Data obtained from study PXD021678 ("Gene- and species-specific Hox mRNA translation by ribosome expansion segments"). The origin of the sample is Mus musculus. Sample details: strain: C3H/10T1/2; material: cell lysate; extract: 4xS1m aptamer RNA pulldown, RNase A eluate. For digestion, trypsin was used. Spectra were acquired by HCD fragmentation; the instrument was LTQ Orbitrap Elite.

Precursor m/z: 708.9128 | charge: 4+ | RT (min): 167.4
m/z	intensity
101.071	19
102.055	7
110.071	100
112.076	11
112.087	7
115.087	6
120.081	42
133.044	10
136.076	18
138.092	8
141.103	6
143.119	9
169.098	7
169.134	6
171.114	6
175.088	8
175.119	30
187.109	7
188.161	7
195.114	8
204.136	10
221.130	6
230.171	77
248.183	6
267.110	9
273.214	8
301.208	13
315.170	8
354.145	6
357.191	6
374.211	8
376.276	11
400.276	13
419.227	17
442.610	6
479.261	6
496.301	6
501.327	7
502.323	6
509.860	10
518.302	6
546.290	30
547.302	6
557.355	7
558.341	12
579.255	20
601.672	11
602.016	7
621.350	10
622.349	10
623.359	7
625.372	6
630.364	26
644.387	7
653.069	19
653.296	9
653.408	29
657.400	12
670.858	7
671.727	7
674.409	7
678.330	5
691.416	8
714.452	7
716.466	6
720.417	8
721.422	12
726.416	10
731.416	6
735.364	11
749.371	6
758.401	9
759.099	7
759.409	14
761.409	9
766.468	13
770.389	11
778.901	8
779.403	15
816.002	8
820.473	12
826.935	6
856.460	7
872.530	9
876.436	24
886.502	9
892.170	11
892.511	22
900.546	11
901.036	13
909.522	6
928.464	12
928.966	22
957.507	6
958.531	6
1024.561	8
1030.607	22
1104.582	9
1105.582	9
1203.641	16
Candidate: (tmt)-AVTEMN(deam)GRIVGSK(tmt)PLYVALAQR
Match confidence: 98%
Calculated mass: 2831.6097 Da
Matched intensity: 37%
Source protein: Polyadenylate-binding protein (Pabpc4, Q6PHQ9)
Residues: 349-370
Species: Mus musculus
Residues whose order the peaks leave open: G7-R8, G11-K13, P14-L15, A18-L19, A20-Q21
Ion assignments: 230.171 (tag ion); 175.119 (y1); 653.408 (y16^3+i); 630.364 (b4); 876.436 (b6); 1030.607 (y9); 101.071 (immonium Q); 653.069 (y16^3); 136.076 (immonium Y); 301.208 (b1); 766.468 (y12^2); 400.276 (b2); 558.341 (y5); 820.473 (y7); 657.400 (y6); 601.672 (b13^3); 761.409 (b5); 872.530 (y14^2); 374.211 (y3); 816.002 (y13^2); 273.214 (a1); 691.416 (y17^3); 671.727 (b15^3); 501.327 (b3); 102.055 (immonium E); 759.099 (b17^3); 670.858 (b11-18^2); 112.087 (immonium R-17); 357.191 (y3-17); 502.323 (internal GSK(tmt))